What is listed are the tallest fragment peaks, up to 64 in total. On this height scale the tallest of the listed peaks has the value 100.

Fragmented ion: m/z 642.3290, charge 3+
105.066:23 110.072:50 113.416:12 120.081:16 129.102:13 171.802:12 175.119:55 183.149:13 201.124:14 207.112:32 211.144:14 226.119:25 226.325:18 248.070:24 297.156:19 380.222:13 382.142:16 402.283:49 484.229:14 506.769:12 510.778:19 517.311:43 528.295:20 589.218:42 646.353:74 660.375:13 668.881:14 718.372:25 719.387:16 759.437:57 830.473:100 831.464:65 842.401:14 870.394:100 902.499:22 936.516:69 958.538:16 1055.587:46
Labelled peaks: Imm-H = 110.072; Imm-F = 120.081; y1 = 175.119; int PL-CO = 183.149; int PL = 211.144; int PQ = 226.119; b2 = 248.070; int APQ = 297.156; y6²⁺ = 380.222; y3 = 402.283; b9²⁺ = 484.229; y4 = 517.311; y9²⁺ = 528.295; b5 = 589.218; y5 = 646.353; y12-NH3²⁺ = 660.375; y12²⁺ = 668.881; y6 = 759.437; y7 = 830.473; a8 = 842.401; b8 = 870.394; y8 = 958.538; y9 = 1055.587
Call: SC(cam)FGHPLAPQALEDVKR
Conf.: 0.99
Other candidates: none in contention
Modified residues: carbamidomethylation on C2
Chemical formula: C84H133N25O25S
Calculated mass: 1923.9625 Da
Error: +1.4 ppm
Backbone bonds with an ion: 10 of 16
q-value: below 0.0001
Observed mass: 1923.965 Da
Order not fixed by the main ion series: S1-C2, F3-H5, P6-A8, V15-K16

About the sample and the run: Sample origin: Mus musculus. Sample conditions: strain: NIH3T3; material: cell lysate; extract: biotinylated 20(S)-hydroxycholesterol probe pulldown. The protease here was trypsin. Fragmentation mode: HCD.